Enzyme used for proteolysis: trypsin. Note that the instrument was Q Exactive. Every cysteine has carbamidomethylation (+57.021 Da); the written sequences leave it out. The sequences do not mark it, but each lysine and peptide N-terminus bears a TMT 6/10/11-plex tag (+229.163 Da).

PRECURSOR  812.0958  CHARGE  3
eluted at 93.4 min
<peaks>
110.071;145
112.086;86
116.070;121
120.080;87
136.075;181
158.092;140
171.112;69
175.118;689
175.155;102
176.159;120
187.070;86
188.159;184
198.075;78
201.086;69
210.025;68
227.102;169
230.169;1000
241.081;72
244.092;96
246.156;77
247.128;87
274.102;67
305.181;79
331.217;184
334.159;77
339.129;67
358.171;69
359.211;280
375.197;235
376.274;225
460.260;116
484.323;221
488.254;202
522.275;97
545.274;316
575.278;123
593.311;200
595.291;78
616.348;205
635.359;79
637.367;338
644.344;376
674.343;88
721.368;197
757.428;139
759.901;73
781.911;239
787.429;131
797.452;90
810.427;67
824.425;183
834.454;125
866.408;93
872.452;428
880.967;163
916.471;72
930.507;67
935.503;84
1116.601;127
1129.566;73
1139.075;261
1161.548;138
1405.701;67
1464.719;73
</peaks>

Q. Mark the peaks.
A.
175.118,y(1)
375.197,y(3)
575.278,y(5)
674.343,y(6)
787.429,y(7)
916.471,y(8)
637.367,y(9)++
781.911,y(12)++
359.211,b(1)
488.254,b(2)
545.274,b(3)
644.344,b(4)
757.428,b(5)
872.452,b(6)
1161.548,b(9)
759.901,b(10)++
824.425,b(11)++
880.967,b(12)++
930.507,b(13)++
158.092,y(1)-NH3
358.171,y(3)-NH3
331.217,a(1)
460.260,a(2)
616.348,a(4)
171.112,internal-VA
187.070,internal-EG
201.086,internal-AE
112.086,Imm-R-NH3
230.169,intact tag

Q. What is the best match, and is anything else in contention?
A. EEGVIDSSDKEIVAEAER (prob. 0.99)

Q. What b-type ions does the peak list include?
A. b1, b2, b3, b4, b5, b6, b9, b10, b11, b12 and b13.

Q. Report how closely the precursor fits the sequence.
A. Computed m/z 812.0953, giving +0.6 ppm error.